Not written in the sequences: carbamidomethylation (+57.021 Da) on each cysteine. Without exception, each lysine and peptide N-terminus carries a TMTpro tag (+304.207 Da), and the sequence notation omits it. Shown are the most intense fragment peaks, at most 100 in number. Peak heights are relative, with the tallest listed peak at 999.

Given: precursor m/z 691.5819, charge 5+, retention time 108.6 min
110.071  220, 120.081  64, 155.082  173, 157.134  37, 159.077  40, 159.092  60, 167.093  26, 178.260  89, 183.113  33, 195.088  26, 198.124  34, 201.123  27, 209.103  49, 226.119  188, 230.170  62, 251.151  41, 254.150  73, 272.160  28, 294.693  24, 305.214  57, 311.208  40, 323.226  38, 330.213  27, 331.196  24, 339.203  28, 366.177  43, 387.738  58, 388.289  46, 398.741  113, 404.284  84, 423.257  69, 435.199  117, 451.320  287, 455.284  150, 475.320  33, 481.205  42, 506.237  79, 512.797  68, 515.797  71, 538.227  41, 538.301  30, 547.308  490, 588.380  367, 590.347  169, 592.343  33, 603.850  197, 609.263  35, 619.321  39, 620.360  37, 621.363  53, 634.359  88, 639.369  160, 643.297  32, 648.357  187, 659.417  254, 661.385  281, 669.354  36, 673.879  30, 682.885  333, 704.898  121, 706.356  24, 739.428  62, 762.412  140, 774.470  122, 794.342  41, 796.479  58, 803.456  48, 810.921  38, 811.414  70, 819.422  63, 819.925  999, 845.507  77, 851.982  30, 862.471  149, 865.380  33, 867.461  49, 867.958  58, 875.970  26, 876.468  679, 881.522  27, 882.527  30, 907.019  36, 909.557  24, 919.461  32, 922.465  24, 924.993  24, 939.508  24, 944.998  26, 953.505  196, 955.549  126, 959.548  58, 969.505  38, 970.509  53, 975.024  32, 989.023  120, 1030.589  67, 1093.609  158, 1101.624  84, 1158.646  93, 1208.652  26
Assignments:
* 451.320 = y1 +K
* 588.380 = y2 +H
* 294.693 = y2++
* 659.417 = y3 +A
* 330.213 = y3++
* 796.479 = y4 +H
* 398.741 = y4++
* 909.557 = y5 +L
* 455.284 = y5++
* 512.797 = y6++ +D
* 1093.609 = y7 +S(-h2o)
* 547.308 = y7++
* 603.850 = y8++ +L
* 639.369 = y9++ +A
* 682.885 = y10++ +S
* 739.428 = y11++ +L
* 803.456 = y13++ +GA
* 851.982 = y14++ +P
* 404.284 = b1 +V
* 475.320 = b2 +A
* 590.347 = b3 +D
* 661.385 = b4 +A
* 774.470 = b5 +L
* 845.507 = b6 +A
* 959.548 = b7 +N
* 1030.589 = b8 +A
* 1101.624 = b9 +A
* 1158.646 = b10 +G
* 648.357 = b11++ +H
* 704.898 = b12++ +L
* 762.412 = b13++ +D
* 819.925 = b14++ +D
* 876.468 = b15++ +L
* 924.993 = b16++ +P
* 953.505 = b17++ +G
* 989.023 = b18++ +A
* 538.301 = y7-H2O++
* 673.879 = y10-H2O++
* 810.921 = b14-H2O++
* 811.414 = b14-NH3++
* 867.461 = b15-H2O++
* 867.958 = b15-NH3++
* 944.998 = b17-NH3++
* 155.082 = internal PG
* 159.077 = internal SA
* 167.093 = internal GH-CO
* 183.113 = internal LS(-h2o)
* 195.088 = internal GH
* 201.123 = internal LS
* 209.103 = internal HA
* 226.119 = internal PGA
* 251.151 = internal HL
* 254.150 = internal ALS(-h2o)
* 272.160 = internal ALS
* 339.203 = internal LPGA
* 366.177 = internal HLD
* 435.199 = internal S(-h2o)DLH
* 481.205 = internal HLDD
* 110.071 = imm(H)
* 305.214 = tag ion
Candidate: VADALANAAGHLDDLPGALSALS(-h2o)DLHAHK
Est. probability: 0.55
Could also be: VADALANAAGHLDDLPGALSALSD(-h2o)LHAHK 0.35
The site of the modification is ambiguous.
Measured neutral mass: 3452.873 Da

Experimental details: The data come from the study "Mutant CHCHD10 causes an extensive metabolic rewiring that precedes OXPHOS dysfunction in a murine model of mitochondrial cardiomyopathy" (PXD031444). Taxonomy: Mus musculus. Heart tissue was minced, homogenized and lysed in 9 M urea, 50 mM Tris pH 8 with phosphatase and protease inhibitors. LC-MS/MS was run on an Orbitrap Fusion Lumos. Sample conditions: material: heart. The peptides result from digestion with trypsin. Instrument used: Orbitrap Fusion Lumos. Fragmentation used: HCD.